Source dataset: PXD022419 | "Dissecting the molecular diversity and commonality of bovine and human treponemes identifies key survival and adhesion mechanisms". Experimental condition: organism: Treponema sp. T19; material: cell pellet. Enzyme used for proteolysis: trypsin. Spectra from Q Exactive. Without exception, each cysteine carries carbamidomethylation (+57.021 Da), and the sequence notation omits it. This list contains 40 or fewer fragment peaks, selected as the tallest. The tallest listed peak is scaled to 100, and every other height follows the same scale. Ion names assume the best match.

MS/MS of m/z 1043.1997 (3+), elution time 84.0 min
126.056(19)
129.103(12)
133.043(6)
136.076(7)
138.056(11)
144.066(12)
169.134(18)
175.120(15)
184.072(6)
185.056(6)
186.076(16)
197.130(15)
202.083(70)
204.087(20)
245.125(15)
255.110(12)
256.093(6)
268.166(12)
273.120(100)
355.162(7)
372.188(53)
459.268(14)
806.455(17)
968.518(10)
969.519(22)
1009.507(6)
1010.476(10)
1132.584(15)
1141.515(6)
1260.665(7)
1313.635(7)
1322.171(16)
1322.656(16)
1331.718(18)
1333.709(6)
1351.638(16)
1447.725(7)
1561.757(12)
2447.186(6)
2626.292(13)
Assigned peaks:
* 175.120 = y_1
* 459.268 = y_4
* 806.455 = y_7
* 969.519 = y_8
* 1132.584 = y_9
* 1260.665 = y_10
* 1331.718 = y_11
* 1561.757 = y_13
* 2447.186 = y_23
* 1322.171 = y_25^2+
* 202.083 = b_2
* 273.120 = b_3
* 372.188 = b_4
* 2626.292 = y_25-17
* 1313.635 = y_25-17^2+
* 184.072 = b_2-18
* 185.056 = b_2-17
* 255.110 = b_3-18
* 256.093 = b_3-17
* 355.162 = b_4-17
* 245.125 = a_3
* 169.134 = internal-PV-28
* 197.130 = internal-PV
* 268.166 = internal-PVA
* 136.076 = imm Y
Peptide: NSAVIPVATNSGPSGTLDDAKYYSFIGVQR (90%)
Calculated mass: 3126.5622 Da | Mass error: +4.8 ppm | Cleavages seen: 13 of 29 | Observed mass: 3126.577 Da